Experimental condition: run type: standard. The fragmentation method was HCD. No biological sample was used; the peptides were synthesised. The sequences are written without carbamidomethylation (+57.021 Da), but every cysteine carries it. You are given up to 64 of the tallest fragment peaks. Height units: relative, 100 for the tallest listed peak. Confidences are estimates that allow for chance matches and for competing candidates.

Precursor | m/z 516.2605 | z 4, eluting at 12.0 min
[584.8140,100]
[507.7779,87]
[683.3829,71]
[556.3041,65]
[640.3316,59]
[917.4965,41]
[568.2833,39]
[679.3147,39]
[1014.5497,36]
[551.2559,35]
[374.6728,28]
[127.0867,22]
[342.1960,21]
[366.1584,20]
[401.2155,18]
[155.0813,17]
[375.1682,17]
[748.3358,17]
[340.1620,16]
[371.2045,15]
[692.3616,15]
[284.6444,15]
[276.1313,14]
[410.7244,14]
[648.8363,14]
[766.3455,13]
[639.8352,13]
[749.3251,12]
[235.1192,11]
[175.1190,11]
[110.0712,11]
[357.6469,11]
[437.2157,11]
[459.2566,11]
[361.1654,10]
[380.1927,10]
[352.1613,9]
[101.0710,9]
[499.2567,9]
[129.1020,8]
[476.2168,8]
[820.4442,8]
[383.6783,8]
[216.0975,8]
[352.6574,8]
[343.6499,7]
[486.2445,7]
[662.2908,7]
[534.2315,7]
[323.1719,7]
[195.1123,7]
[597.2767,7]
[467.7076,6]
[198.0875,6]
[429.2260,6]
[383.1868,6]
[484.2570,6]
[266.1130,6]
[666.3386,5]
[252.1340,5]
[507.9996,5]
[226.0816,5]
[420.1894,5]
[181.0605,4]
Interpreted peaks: 175.12 [y1 +R]; 401.22 [y3 +PE]; 683.38 [y6 +PGK]; 342.20 [y6(2+)]; 820.44 [y7 +H]; 410.72 [y7(2+)]; 917.50 [y8 +P]; 459.26 [y8(2+)]; 1014.55 [y9 +P]; 507.78 [y9(2+)]; 556.30 [y10(2+) +P]; 371.20 [y10(3+)]; 584.81 [y11(2+) +G]; 692.36 [y13(2+) +SQ]; 195.11 [b2 +PP]; 323.17 [b3 +Q]; 380.19 [b4 +G]; 437.22 [b5 +G]; 551.26 [b6 +N]; 679.31 [b7 +Q]; 766.35 [b8 +S]; 639.84 [y12-H2O(2+)]; 640.33 [y12-NH3(2+)]; 420.19 [b5-NH3]; 534.23 [b6-NH3]; 662.29 [b7-NH3]; 748.34 [b8-H2O]; 749.33 [b8-NH3]; 127.09 [GP-CO internal]; 155.08 [GP internal]; 198.09 [QS-H2O internal]; 216.10 [QS internal]; 235.12 [PH internal]; 252.13 [GPP internal]; 340.16 [PQGG internal]; 429.23 [PPPH internal]; 486.24 [PPHPG internal]; 101.07 [Imm-Q]; 110.07 [Imm-H]
Proposed peptides: {"PPQGGNQSQGPPPHPGKPER": 0.99}
Mods: none; Formula: C88H136N30O28; Error: -0.6 ppm; Intensity explained: 76%; Bond coverage: 15 of 19